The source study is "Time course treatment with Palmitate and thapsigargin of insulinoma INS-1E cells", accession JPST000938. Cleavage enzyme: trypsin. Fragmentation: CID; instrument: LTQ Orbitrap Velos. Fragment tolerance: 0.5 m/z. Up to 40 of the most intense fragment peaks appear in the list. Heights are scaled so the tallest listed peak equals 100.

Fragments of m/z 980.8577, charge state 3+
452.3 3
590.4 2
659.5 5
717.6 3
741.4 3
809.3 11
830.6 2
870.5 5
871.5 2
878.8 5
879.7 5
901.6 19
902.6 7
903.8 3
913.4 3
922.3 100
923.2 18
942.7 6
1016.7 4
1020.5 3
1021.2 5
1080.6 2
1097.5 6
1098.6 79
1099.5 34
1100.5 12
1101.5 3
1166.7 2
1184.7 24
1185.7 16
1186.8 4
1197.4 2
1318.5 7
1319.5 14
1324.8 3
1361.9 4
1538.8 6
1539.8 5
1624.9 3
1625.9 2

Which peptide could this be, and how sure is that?
[+304.2054]-FC[+57.0215]EELDPEK[+304.2054]PADALATSLGLR
Reliability: 99%
Runners-up: none in contention

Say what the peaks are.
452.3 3 b1
590.4 2 n/a
659.5 5 n/a
717.6 3 y7
741.4 3 b3
809.3 11 y13++
830.6 2 y8
870.5 5 b4
871.5 2 b4 13C
878.8 5 n/a
879.7 5 n/a
901.6 19 y9
902.6 7 y9 13C
903.8 3 n/a
913.4 3 n/a
922.3 100 y15++
923.2 18 n/a
942.7 6 n/a
1016.7 4 y10
1020.5 3 b12++
1021.2 5 n/a
1080.6 2 b6-H2O
1097.5 6 n/a
1098.6 79 b6
1099.5 34 b6 13C
1100.5 12 n/a
1101.5 3 n/a
1166.7 2 y12-H2O
1184.7 24 y12
1185.7 16 y12 13C
1186.8 4 n/a
1197.4 2 n/a
1318.5 7 n/a
1319.5 14 n/a
1324.8 3 b8
1361.9 4 n/a
1538.8 6 n/a
1539.8 5 n/a
1624.9 3 n/a
1625.9 2 n/a

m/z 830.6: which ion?
The peak at m/z 830.6 is assigned to y8, which represents the last 8 residues (LATSLGLR), charge 1+.

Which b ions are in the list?
b1, b3, b4, b6, b8 and b12.

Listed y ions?
y7, y8, y9, y10, y12, y13 and y15.